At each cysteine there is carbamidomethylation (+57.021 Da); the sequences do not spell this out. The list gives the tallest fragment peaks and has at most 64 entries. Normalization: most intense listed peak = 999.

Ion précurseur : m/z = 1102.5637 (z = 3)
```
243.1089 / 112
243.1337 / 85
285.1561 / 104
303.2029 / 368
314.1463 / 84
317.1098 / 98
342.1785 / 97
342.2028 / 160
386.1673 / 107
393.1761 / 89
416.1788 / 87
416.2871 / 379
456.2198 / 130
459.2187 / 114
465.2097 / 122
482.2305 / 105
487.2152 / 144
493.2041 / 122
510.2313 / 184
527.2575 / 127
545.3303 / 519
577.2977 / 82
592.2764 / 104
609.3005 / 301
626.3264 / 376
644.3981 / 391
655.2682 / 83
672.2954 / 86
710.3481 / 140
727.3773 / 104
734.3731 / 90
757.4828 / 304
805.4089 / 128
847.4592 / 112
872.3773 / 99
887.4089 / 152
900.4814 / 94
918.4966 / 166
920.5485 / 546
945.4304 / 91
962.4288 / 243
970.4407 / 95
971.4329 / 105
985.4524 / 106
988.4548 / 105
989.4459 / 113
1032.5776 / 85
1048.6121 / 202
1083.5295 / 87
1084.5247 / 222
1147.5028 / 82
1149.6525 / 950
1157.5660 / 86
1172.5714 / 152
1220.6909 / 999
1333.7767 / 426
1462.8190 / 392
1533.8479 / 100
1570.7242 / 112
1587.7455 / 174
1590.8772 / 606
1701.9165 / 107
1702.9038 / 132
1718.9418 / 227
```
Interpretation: AVNGANVTCTIASDNVQGAELATQYLVELVGK [99%]
Formula: C141H233N39O50S
Explained intensity: 76%
Backbone bonds with an ion: 22 of 31
Order not fixed by the main ion series: A1-N3, A5-N6, I11-A12, S13-V16, V30-K32
Labelled peaks:
303.2029 y3
416.2871 y4
545.3303 y5
644.3981 y6
757.4828 y7
920.5485 y8
1048.6121 y9
1149.6525 y10
1220.6909 y11
1333.7767 y12
1462.8190 y13
1533.8479 y14
1590.8772 y15
1718.9418 y16
285.1561 b3
342.1785 b4
527.2575 b6
626.3264 b7
727.3773 b8
887.4089 b9
988.4548 b10
1172.5714 b12
1587.7455 b16
1701.9165 y16-NH3
510.2313 b6-NH3
609.3005 b7-NH3
710.3481 b8-NH3
970.4407 b10-H2O
971.4329 b10-NH3
1083.5295 b11-H2O
1570.7242 b16-NH3
243.1089 internal NGA
243.1337 internal EL
317.1098 internal SDN
342.2028 internal LVE
386.1673 internal QGAE
393.1761 internal TQY
416.1788 internal SDNV

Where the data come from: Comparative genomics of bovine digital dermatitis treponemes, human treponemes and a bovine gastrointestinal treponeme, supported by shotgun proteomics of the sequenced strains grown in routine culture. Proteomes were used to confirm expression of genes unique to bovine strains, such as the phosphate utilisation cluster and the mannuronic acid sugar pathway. Digest: trypsin. Instrument: Q Exactive.